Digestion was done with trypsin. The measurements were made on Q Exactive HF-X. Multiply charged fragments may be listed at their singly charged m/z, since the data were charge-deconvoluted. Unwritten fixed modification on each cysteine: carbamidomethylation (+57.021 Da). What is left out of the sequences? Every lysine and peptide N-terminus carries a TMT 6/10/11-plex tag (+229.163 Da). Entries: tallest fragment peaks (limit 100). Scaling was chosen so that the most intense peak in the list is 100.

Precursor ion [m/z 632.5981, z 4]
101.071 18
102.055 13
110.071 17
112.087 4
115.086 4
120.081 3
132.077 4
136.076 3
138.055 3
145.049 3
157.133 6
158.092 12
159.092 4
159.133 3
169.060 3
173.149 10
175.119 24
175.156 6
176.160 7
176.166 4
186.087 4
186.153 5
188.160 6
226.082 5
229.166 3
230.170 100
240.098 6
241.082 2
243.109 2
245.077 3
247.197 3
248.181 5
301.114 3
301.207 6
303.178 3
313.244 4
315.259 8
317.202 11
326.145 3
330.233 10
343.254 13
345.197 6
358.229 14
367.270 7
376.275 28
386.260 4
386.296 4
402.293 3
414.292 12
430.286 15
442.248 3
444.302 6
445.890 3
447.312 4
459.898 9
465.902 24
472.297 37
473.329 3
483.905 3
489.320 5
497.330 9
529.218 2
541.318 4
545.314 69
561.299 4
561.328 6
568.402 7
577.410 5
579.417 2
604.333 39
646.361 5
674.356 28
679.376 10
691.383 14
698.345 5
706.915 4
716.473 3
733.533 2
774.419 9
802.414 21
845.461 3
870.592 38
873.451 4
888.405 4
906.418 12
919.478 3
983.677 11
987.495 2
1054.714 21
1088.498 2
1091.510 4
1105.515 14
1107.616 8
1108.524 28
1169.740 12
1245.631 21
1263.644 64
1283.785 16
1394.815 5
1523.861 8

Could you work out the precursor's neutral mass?
With 1.00728 as the proton mass, (m/z − 1.00728) × 4 = 2526.363 Da.

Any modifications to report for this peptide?
No reportable modification.

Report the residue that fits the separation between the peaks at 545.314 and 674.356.
The observed gap, 129.042, agrees with the residue mass of glutamate (E), 129.043.

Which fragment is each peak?
376.275 = y1 +K, 733.533 = y2 +K, 367.270 = y2²⁺, 870.592 = y3 +H, 983.677 = y4 +L, 1054.714 = y5 +A, 1169.740 = y6 +D, 1283.785 = y7 +N, 706.915 = y8²⁺ +E, 317.202 = b1 +S, 430.286 = b2 +L, 545.314 = b3 +D, 674.356 = b4 +E, 802.414 = b5 +Q, 873.451 = b6 +A, 987.495 = b7 +N, 1394.815 = y8-H2O, 1523.861 = y9-NH3, 402.293 = a2, 646.361 = a4, 774.419 = a5, 845.461 = a6, 301.114 = int(NDA), 101.071 = imm(Q), 102.055 = imm(E), 110.071 = imm(H), 230.170 = tag ion

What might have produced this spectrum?
SLDEQANQENDALHKK
How sure: very high, 99%
Alternative assignments: -

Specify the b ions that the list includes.
b1, b2, b3, b4, b5, b6 and b7.

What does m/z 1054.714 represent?
The ion at m/z 1054.714 is y5, corresponding to the last 5 residues (ALHKK), charge 1+.